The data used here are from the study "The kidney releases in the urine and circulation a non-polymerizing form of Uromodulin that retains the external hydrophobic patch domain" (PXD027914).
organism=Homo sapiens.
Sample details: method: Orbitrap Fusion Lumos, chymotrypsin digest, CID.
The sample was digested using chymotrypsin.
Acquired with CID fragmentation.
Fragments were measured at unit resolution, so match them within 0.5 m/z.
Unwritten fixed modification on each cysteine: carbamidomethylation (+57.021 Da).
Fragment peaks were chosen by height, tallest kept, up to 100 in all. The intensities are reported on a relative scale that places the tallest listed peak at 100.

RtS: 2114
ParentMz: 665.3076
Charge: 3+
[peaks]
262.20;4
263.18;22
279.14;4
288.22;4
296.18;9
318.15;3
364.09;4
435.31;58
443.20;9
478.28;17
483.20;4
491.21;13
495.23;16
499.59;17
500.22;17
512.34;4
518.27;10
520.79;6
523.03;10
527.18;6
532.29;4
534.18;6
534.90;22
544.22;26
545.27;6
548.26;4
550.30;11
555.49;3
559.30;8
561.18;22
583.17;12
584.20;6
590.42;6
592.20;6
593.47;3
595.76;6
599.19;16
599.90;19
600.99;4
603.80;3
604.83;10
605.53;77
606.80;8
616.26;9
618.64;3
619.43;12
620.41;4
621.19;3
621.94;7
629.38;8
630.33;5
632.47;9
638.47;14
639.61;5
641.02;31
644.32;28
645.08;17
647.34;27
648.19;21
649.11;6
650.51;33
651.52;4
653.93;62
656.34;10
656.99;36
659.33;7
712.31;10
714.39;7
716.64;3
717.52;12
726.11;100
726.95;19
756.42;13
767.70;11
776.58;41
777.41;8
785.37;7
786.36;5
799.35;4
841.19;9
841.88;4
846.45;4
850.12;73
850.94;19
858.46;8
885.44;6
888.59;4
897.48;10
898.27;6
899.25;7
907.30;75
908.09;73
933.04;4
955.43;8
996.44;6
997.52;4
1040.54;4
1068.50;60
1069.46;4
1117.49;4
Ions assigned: 296.18 -> y2 +NY, 443.20 -> y3 +M(+15.99), 544.22 -> y4 +T, 714.39 -> y6 +GL, 785.37 -> y7 +A, 899.25 -> y8 +N, 996.44 -> y9 +P, 495.23 -> b4, 592.20 -> b5 +P, 500.22 -> b8++ +ENY, 548.26 -> b9++ +P, 605.53 -> b10++ +N, 641.02 -> b11++ +A, 726.11 -> b13++ +GL, 776.58 -> b14++ +T, 518.27 -> b14+++, 850.12 -> b15++ +M(+15.99), 907.30 -> b16++ +N, 279.14 -> y2-NH3, 478.28 -> b4-NH3, 545.27 -> y4 isotope, 997.52 -> y9 isotope
Plausible peptides:
1. HQKTPENYPNAGLTM(+15.99)NY (prob. 99%)
Molecular formula: C86H128N24O29S
Theoretical neutral mass: 1992.9000 Da
Matched intensity: 36%
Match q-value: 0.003
Protein match: Plasminogen (PLG, P00747)
Position in protein: 409-425
Measured neutral mass: 1992.901 Da
Cleavage: one end was not made by the enzyme